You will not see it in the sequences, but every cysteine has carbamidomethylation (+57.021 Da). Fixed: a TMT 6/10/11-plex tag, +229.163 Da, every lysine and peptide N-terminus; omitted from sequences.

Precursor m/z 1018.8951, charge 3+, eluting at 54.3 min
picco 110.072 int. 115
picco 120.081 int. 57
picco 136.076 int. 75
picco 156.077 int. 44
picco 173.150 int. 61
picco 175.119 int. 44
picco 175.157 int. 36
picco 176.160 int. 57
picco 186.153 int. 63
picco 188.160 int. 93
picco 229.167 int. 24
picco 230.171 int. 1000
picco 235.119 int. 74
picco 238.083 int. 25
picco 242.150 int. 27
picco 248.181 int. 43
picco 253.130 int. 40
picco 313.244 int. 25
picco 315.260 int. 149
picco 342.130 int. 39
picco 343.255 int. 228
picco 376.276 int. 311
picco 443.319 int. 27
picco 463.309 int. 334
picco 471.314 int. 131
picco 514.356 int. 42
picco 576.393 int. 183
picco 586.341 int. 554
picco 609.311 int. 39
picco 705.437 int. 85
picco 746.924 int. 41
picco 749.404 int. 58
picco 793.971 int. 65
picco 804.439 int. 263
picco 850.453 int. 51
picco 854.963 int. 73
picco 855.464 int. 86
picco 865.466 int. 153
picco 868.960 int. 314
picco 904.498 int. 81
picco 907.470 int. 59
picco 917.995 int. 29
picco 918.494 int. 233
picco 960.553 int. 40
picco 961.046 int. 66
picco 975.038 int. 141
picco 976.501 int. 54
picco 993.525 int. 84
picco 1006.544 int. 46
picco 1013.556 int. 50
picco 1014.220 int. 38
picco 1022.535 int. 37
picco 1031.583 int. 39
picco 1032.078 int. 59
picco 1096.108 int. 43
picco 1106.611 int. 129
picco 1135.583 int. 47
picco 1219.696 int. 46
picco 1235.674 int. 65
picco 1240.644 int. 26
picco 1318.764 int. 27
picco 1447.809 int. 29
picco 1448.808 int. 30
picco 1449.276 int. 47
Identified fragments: 376.276 y1 | 463.309 y2 | 576.393 y3 | 705.437 y4 | 865.466 y5 | 993.525 y6 | 1106.611 y7 | 1219.696 y8 | 1318.764 y9 | 1447.809 y10 | 960.553 y12^2+ | 343.255 b1 | 471.314 b2 | 586.341 b3 | 749.404 b4 | 850.453 b5 | 907.470 b6 | 1006.544 b7 | 1135.583 b8 | 746.924 b9^2+ | 804.439 b10^2+ | 868.960 b11^2+ | 918.494 b12^2+ | 975.038 b13^2+ | 1031.583 b14^2+ | 976.501 y6-NH3 | 315.260 a1 | 443.319 a2 | 242.150 internal LQ | 136.076 imm. Y | 230.171 intact tag | 961.046 y12^2+ iso1 | 1032.078 b14^2+ iso1 | 1448.808 y10 iso1
What it could be:
#1 LQDYTGVEKDEVILQCEISK (prob. 0.99)
Mods: only the fixed ones
Chemical formula: C126[13C]12H227N28[15N]3O43S
Calculated mass: 3053.6563 Da
Precursor mass error: +2.3 ppm
Explained intensity: 77%
Cleavages seen: 19 of 19
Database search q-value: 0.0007
Protein: Titin (Ttn, A2ASS6)
Species: Mus musculus
Neutral mass: 3053.663 Da

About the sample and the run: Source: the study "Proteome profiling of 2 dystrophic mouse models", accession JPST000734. This sample is of Mus musculus origin. The sample: strain: C57BL/6 background; material: tibialis anterior muscle; health: mixed: healthy and Duchenne muscular dystrophy models; multiplexed genotypes: wild type, mdx, mdx52 (3 mice each); fraction: IEF fraction 29. Peptides were generated by digestion with trypsin. Instrument: Q Exactive (fragmentation by HCD).